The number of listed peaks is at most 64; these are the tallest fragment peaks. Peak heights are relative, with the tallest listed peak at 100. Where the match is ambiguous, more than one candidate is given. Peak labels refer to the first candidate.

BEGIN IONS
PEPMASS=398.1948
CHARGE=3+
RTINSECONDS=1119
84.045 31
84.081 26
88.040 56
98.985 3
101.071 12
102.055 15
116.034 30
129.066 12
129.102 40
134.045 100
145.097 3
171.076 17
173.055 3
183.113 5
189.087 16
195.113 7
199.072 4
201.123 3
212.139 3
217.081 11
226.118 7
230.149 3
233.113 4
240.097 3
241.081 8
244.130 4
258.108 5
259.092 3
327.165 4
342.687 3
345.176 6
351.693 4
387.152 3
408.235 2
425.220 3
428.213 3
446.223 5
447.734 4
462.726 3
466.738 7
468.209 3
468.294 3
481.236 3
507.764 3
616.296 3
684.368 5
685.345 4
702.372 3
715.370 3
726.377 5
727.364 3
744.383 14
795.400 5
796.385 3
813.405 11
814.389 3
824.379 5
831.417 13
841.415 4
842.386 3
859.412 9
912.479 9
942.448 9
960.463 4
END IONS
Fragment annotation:
imm. E-H2O 84.045
imm. K-NH3 84.081
imm. D 88.040
imm. Q 101.071
imm. E 102.055
y1-H2O+ 116.034
y1+ 134.045
a2+ 189.087
b2-H2O+ 199.072
b2+ 217.081
y2+ 233.113
b3-H2O+ 327.165
b6-H2O++ 342.687
b3+ 345.176
b6++ 351.693
int(QEE) 387.152
b4-H2O+ 428.213
b4+ 446.223
b6-H2O+ 684.368
b6-NH3+ 685.345
b6+ 702.372
b7-H2O+ 813.405
b7-NH3+ 814.389
b7+ 831.417
b8-H2O+ 942.448
b8+ 960.463
Interpretation: TDKTKQEEVD
Chance of being right: 99%
Matched intensity: 63% | From protein: Amelogenin, Y isoform (AMELY, Q99218) | Location: 197-206 | Observed mass: 1191.563 Da | Order taken from the database: T1-D2, K5-Q6

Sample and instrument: The origin of the sample is Homo sapiens. Enamel etched with 1.5 M HCl (three 4-min or one 10-min incubation), dried, desalted on SDB-XC StageTips; nanoLC on 50 cm C18 column, Q Exactive Plus, data-dependent HCD MS/MS. There was no protease digestion in this experiment.